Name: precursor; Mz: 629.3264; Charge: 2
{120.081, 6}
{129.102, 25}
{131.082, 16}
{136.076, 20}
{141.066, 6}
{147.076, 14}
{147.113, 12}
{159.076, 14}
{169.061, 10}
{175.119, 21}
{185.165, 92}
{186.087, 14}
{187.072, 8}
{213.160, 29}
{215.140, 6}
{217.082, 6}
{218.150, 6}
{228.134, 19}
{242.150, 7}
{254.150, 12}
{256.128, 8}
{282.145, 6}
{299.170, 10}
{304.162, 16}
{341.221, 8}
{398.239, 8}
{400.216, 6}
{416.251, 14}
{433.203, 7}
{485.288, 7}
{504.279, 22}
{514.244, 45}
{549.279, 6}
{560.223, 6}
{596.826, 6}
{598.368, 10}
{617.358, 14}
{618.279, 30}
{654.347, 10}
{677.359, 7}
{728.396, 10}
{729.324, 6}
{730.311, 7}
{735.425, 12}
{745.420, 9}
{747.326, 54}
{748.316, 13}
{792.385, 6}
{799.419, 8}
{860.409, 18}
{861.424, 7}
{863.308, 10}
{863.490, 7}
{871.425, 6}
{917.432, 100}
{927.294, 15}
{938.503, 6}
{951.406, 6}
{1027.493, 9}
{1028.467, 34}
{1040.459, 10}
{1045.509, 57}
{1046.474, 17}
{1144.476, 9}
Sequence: IVQGIENAET(+27.99)R
Confidence: 0.90
Other contenders: none close
Modified residues: formylation on T10 | Chemical formula: C52H88N16O20 | Mass error: +1.7 ppm | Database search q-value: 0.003 | Protein match: ATP synthase CF0 subunit B (atpF, A0A6B7IIW8) | Neutral mass: 1256.638 Da | Residues whose order the peaks leave open: I1-V2, N7-A8
Fragment assignments: 175.119 y1 | 185.165 a2 | 186.087 internal-QG | 213.160 b2 | 228.134 internal-VQ | 299.170 internal-QGI | 304.162 y2 | 341.221 b3 | 398.239 b4 | 433.203 y3 | 514.244 y9-H2O++ | 618.279 y5 | 747.326 y6 | 860.409 y7 | 917.432 y8 | 1028.467 y9-NH3

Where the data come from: Conditions of this sample: organism: Undaria pinnatifida; medium: Provasoli enriched seawater; extract: acid-extracted histones, in-gel trypsin digest; method: Orbitrap Astral, data-dependent acquisition. Proteins were subjected to digestion with trypsin. The experiment used HCD for fragmentation.